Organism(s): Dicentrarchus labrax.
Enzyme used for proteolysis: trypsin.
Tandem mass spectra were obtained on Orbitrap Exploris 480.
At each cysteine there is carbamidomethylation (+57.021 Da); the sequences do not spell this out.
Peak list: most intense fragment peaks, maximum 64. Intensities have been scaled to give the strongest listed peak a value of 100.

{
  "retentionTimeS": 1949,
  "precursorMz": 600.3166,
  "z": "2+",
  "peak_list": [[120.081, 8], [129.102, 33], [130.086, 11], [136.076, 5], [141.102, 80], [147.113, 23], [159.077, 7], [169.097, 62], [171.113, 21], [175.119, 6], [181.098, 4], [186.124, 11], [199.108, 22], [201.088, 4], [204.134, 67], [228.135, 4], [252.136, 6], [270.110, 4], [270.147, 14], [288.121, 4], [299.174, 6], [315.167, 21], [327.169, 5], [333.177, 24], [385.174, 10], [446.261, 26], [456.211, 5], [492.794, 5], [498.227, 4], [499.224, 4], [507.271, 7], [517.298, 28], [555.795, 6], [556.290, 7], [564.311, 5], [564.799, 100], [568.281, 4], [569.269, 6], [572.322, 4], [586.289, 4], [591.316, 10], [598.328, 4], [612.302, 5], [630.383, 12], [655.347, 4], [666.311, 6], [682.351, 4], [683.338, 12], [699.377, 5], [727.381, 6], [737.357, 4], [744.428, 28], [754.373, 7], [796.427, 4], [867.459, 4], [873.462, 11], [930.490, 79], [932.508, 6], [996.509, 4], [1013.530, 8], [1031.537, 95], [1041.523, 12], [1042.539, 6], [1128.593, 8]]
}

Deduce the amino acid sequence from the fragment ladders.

At charge 2+, a precursor m/z of 600.3166 gives a neutral mass of 1198.619 Da.

y ladder, starting at 19.018 for water plus a proton, read from the C-terminus:
y1 147.113: +128.095 = K
y2 204.134: +57.021 = G
y3 333.177: +129.043 = a mass that would fit E
y4 446.261: +113.084 = L/I
y5 517.298: +71.037 = A
y6 630.383: +113.085 = L/I
y7 744.428: +114.045 = N
y8 873.462: +129.034 = E
y9 930.490: +57.028 = G
y10 1031.537: +101.047 = T
y11 1128.593: +97.056 = P
Step from the last y ion to MH+: 71.03 = A

The b-ion series, read from the N-terminus, with a start of 1.007 (one proton):
b2 169.097: +168.090 = a gap (could be A + P, in either order)
b3 270.147: +101.050 = T
b4 327.169: +57.022 = G
b5 456.211: +129.042 = E
b7 683.338: +227.127 = a gap (could be A + R, or L/I + N, or Q + V, in either order)
b8 754.373: +71.035 = A
b9 867.459: +113.086 = L/I
b10 996.509: +129.050 = a mass that would fit E
Gap from the last b ion to MH+ - H2O: 185.11 = a gap (could be G + K, in either order)

The steps fix APTGENLAL[gap 129.050]GK, where a mass stands for residues that they leave open. Read L as L or I.

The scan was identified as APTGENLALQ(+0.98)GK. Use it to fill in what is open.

Gap 129.050 -> Q(+0.98) (129.043)
Total: 1198.619 Da calculated, 1198.619 Da from the precursor.

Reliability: firm
Matched peaks:
| m/z | ion |
|---|---|
| 129.102 | y1-H2O |
| 130.086 | y1-NH3 |
| 141.102 | a2 |
| 147.113 | y1 |
| 159.077 | int(TG) |
| 169.097 | b2 |
| 171.113 | int(PT-CO) |
| 181.098 | int(PT-H2O) |
| 186.124 | y2-H2O |
| 199.108 | int(PT) |
| 204.134 | y2 |
| 228.135 | int(NL) |
| 252.136 | b3-H2O |
| 270.110 | int(TGE-H2O) |
| 270.147 | b3 |
| 288.121 | int(TGE) |
| 299.174 | a4 |
| 315.167 | y3-H2O |
| 327.169 | b4 |
| 333.177 | y3 |
| 385.174 | int(PTGE) |
| 446.261 | y4 |
| 456.211 | b5 |
| 507.271 | y10-H2O++ |
| 517.298 | y5 |
| 555.795 | y11-H2O++ |
| 556.290 | y11-NH3++ |
| 564.799 | y11++ |
| 591.316 | precursor-H2O++ |
| 612.302 | int(PTGENL) |
| 630.383 | y6 |
| 666.311 | b7-NH3 |
| 683.338 | b7 |
| 744.428 | y7 |
| 754.373 | b8 |
| 867.459 | b9 |
| 873.462 | y8 |
| 930.490 | y9 |
| 996.509 | b10 |
| 1013.530 | y10-H2O |
| 1031.537 | y10 |
| 1128.593 | y11 |